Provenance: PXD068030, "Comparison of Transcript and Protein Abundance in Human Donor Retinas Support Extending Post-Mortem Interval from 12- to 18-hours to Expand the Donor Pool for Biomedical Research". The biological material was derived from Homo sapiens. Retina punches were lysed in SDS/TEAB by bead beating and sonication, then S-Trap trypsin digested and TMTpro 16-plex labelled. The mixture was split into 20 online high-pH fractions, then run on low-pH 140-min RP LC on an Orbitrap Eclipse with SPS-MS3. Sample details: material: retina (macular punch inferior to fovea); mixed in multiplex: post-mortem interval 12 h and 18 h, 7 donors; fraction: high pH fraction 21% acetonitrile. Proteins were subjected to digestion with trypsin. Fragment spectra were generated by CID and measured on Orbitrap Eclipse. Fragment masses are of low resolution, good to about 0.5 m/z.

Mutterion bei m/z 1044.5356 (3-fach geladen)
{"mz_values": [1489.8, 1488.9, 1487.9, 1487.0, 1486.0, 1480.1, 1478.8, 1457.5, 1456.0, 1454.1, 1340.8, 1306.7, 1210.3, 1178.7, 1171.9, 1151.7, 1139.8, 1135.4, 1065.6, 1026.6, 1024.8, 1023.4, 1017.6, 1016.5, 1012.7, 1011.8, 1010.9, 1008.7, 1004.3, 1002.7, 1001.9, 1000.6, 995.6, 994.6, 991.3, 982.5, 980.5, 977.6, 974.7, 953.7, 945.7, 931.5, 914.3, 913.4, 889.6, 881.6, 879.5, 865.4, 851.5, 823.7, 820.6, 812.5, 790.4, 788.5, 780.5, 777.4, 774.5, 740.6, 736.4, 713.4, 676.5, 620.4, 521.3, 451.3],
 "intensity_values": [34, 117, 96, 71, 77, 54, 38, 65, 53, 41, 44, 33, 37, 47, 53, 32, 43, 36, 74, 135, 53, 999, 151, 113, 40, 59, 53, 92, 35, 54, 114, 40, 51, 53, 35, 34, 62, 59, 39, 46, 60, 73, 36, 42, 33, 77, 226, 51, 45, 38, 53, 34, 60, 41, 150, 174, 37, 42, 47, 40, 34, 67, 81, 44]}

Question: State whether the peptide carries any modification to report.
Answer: Yes, the peptide carries a TMTpro tag on the N-terminus, a TMTpro tag on K5 and oxidation on M8.

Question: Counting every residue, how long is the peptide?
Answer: The peptide is 21 residues long.

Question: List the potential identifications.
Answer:
- (+304.21)-LQEDK(+304.21)EQM(+15.99)AQQLAEETQGFQR	firm

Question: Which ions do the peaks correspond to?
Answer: y6 = 736.4; b4 = 790.4; y7 = 865.4; y8 = 994.6; y9 = 1065.6; y17^2 = 1171.9; y10 = 1178.7; y11 = 1306.7